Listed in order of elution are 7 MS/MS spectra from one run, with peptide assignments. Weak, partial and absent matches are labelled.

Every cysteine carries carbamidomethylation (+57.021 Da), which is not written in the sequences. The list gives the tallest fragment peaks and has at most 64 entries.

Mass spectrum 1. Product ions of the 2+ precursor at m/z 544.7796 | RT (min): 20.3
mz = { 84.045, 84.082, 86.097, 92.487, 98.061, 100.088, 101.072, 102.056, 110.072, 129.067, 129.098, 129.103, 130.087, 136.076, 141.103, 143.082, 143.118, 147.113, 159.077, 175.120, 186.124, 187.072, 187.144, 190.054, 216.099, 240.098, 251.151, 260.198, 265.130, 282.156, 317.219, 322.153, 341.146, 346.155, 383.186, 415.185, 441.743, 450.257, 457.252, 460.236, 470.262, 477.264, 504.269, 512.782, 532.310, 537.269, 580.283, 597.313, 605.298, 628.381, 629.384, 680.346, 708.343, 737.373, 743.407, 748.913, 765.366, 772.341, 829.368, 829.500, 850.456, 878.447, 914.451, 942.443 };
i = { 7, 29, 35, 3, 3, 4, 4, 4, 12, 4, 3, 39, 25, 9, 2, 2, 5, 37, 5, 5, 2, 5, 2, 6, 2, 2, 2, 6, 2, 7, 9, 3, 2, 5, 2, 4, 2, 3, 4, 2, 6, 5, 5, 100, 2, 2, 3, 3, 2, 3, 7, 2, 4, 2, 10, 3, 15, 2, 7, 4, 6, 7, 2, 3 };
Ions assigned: 147.113 (y1) | 260.198 (y2) | 317.219 (y3) | 532.310 (y5) | 743.407 (y7) | 450.257 (y8(2+)) | 190.054 (b1) | 346.155 (b2) | 772.341 (b6) | 829.368 (b7) | 415.185 (b7(2+)) | 942.443 (b8) | 129.103 (y1-H2O) | 130.087 (y1-NH3) | 441.743 (y8-NH3(2+)) | 282.156 (b2-CH4SO) | 580.283 (b5-CH4SO) | 708.343 (b6-CH4SO) | 765.366 (b7-CH4SO) | 878.447 (b8-CH4SO) | 914.451 (a8) | 512.782 (precursor-CH4SO(2+)) | 84.045 (imm Q-NH3) | 84.082 (imm K-NH3) | 86.097 (imm L/I) | 101.072 (imm Q)
Candidate: (+42.01)-M(+15.99)RPNSQGLK, probability 99%
Modifications: acetylation on the N-terminus and oxidation on M1
Elemental formula: C44H77N15O15S
Backbone bonds with an ion: 6 of 8

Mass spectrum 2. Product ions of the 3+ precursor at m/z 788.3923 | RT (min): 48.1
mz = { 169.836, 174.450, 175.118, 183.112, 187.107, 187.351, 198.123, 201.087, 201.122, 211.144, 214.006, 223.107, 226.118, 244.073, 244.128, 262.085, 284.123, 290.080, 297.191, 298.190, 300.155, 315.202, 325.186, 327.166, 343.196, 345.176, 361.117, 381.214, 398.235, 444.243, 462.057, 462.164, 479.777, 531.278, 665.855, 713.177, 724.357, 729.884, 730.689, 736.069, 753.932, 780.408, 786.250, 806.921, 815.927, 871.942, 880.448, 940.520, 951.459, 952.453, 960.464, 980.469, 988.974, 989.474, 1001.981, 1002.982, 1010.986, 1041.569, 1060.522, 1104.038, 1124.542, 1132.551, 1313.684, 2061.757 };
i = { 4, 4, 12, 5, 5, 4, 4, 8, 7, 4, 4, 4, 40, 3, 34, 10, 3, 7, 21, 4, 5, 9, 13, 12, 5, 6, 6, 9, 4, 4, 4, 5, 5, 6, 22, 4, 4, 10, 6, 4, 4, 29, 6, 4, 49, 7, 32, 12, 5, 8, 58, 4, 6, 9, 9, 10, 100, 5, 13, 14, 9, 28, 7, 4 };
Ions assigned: 175.118 (y1) | 381.214 (y6(2+)) | 665.855 (y12(2+)) | 729.884 (y13(2+)) | 780.408 (y14(2+)) | 815.927 (y15(2+)) | 880.448 (y16(2+)) | 960.464 (y17(2+)) | 1010.986 (y18(2+)) | 1060.522 (y19(2+)) | 1104.038 (y20(2+)) | 1132.551 (y21(2+)) | 244.128 (b3) | 343.196 (b4) | 444.243 (b5) | 940.520 (y8-NH3) | 1041.569 (y9-NH3) | 1313.684 (y12-NH3) | 806.921 (y15-H2O(2+)) | 871.942 (y16-NH3(2+)) | 951.459 (y17-H2O(2+)) | 1001.981 (y18-H2O(2+)) | 226.118 (b3-H2O) | 325.186 (b4-H2O) | 315.202 (a4) | 183.112 (internal VT-H2O) | 187.107 (internal SV) | 201.087 (internal EA) | 201.122 (internal VT) | 244.073 (internal TC-H2O) | 262.085 (internal TC) | 290.080 (internal CE) | 327.166 (internal QTP) | 345.176 (internal GSVT) | 361.117 (internal CEA) | 462.164 (internal TCEA)
Candidate: VGSVTCEATQGSQTPVSETLRR, probability 99%
Modifications: only the fixed ones
Elemental formula: C95H163N31O37S
Backbone bonds with an ion: 12 of 21

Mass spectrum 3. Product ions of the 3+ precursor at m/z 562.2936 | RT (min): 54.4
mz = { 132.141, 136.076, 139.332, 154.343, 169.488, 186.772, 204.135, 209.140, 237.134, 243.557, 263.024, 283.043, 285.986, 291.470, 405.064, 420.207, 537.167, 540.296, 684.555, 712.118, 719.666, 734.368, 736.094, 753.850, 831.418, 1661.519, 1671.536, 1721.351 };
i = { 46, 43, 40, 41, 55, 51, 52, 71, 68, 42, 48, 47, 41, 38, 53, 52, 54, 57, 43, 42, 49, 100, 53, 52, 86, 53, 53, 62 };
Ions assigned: 204.135 (y2) | 420.207 (y4) | 734.368 (y7) | 831.418 (y8) | 237.134 (b2) | 540.296 (b5) | 209.140 (a2)
Candidate: HVVGFLGGSPSQVSEGK, probability 90%
Modifications: none
Elemental formula: C74H117N21O24
Backbone bonds with an ion: 6 of 16

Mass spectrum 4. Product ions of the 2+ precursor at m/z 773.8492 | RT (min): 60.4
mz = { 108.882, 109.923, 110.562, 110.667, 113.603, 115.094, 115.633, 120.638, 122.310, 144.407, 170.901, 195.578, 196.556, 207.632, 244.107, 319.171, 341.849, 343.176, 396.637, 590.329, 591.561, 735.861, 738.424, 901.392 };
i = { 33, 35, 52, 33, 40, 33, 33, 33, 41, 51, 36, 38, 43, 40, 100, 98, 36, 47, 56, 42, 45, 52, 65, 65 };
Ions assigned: 319.171 (y3) | 901.392 (y8) | 244.107 (b2) | 343.176 (b3)
Candidate: GWVMTAAHCVDSGR, probability 90%
Modifications: only the fixed ones
Elemental formula: C64H99N21O20S2
Backbone bonds with an ion: 4 of 13

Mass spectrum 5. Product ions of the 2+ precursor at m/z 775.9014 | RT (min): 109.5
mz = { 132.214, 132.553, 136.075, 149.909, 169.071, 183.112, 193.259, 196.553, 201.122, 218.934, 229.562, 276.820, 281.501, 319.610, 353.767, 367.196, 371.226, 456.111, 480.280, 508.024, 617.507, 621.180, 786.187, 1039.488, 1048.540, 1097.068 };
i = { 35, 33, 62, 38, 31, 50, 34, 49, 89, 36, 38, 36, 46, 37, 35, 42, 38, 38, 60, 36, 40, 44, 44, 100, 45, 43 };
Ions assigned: 367.196 (y3) | 480.280 (y4) | 1039.488 (y9) | 201.122 (a2) | 371.226 (internal GLLS) | 136.075 (imm Y)
Candidate: EVGLLSDEVELYGK, probability 60%

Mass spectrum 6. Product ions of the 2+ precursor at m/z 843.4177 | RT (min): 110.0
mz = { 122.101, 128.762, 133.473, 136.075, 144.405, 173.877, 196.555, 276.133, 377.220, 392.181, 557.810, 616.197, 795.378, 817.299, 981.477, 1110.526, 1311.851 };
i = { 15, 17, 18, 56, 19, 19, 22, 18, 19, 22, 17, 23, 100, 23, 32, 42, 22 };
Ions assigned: 795.378 (y6) | 981.477 (y8) | 1110.526 (y9) | 392.181 (b3) | 136.075 (imm Y)
Candidate: YLDALESVPTMYQR, probability 90%
Modifications: none
Elemental formula: C75H116N18O24S
Backbone bonds with an ion: 4 of 13

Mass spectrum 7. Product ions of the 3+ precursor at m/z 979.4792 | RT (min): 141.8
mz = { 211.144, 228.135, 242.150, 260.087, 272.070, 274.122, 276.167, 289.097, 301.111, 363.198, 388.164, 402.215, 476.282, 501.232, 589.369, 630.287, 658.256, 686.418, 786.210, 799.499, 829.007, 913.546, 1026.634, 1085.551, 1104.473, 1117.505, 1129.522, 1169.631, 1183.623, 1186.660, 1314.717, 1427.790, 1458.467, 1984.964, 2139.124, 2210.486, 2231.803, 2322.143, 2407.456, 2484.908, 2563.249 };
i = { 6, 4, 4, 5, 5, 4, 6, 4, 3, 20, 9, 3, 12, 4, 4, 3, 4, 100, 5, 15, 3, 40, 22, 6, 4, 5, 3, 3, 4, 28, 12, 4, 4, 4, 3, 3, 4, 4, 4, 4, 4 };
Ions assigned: 276.167 (y2) | 363.198 (y3) | 476.282 (y4) | 589.369 (y5) | 686.418 (y6) | 799.499 (y7) | 913.546 (y8) | 1026.634 (y9) | 1186.660 (y10) | 1314.717 (y11) | 1427.790 (y12) | 1169.631 (y10-NH3) | 1104.473 (b11-H2O) | 211.144 (internal IP) | 228.135 (internal LN) | 242.150 (internal QL) | 260.087 (internal SGD) | 274.122 (internal CL) | 289.097 (internal QC) | 301.111 (internal GDQ) | 388.164 (internal CLN)
Candidate: VSGWGNTM(+15.99)SSVSGDQLQCLNIPILSTR, probability 90%
Modifications: oxidation on M8
Elemental formula: C123H202N36O43S2
Backbone bonds with an ion: 11 of 26

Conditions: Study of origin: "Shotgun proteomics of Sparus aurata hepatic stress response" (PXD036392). Organism of origin: Sparus aurata. Experimental condition: material: liver; trial: hypoxia; time: 48 h. The enzyme used for digestion was trypsin. Instrument for these spectra: Q Exactive.